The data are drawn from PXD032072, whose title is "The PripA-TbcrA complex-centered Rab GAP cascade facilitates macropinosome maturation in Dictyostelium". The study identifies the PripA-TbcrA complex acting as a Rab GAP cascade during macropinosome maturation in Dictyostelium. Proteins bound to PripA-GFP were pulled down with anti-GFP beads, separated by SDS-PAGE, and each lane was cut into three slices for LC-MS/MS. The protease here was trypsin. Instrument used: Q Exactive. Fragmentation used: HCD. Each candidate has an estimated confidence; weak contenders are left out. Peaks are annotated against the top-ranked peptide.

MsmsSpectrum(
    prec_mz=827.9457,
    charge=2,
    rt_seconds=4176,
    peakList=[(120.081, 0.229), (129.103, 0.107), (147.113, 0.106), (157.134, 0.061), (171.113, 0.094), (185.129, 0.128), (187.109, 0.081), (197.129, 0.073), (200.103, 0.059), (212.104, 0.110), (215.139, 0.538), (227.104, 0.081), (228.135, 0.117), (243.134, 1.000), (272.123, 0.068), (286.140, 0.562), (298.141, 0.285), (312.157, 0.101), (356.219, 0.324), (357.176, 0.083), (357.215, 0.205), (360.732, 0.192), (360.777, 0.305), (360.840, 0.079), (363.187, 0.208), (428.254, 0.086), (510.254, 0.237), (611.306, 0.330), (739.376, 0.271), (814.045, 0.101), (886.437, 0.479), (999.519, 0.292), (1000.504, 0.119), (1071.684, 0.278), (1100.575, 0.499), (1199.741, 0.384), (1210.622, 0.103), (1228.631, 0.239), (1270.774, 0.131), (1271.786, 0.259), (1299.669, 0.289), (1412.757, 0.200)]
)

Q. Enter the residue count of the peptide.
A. A total of 14 residues.

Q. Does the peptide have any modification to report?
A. None to report.

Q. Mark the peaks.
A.
m/z 147.113: y1
m/z 363.187: y3
m/z 510.254: y4
m/z 611.306: y5
m/z 739.376: y6
m/z 886.437: y7
m/z 999.519: y8
m/z 1100.575: y9
m/z 1228.631: y10
m/z 1299.669: y11
m/z 1412.757: y12
m/z 243.134: b2
m/z 356.219: b3
m/z 129.103: y1-H2O
m/z 1210.622: y10-H2O
m/z 215.139: a2
m/z 157.134: int. LA-CO
m/z 185.129: int. LA
m/z 200.103: int. AQ
m/z 120.081: imm(F)

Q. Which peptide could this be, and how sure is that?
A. IELAQTLFQTFTDK
How sure: 0.99

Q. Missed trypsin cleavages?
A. None were missed.